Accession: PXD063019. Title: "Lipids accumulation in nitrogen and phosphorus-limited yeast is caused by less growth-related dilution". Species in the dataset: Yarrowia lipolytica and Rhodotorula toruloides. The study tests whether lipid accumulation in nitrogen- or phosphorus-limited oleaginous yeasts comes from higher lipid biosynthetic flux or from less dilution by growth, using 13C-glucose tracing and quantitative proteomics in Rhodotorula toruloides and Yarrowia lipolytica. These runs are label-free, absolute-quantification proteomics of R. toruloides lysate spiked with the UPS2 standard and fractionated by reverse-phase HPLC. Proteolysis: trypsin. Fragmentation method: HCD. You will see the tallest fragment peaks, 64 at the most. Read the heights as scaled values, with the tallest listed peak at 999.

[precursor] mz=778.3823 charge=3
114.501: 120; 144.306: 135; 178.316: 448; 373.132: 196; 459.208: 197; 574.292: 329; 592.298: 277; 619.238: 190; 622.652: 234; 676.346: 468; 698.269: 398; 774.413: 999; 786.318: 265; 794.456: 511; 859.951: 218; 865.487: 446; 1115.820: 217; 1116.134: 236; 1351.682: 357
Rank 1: LEDEQGNPVGEGSGVAPHVVGGTK 0.60; or another sequence or form 0.40
Peak identities: 373.13: internal-DEQ; 676.35: y_15(2+); 774.41: y_17(2+); 786.32: b_7; 794.46: y_8; 859.95: y_19(2+); 865.49: y_9; 1351.68: y_15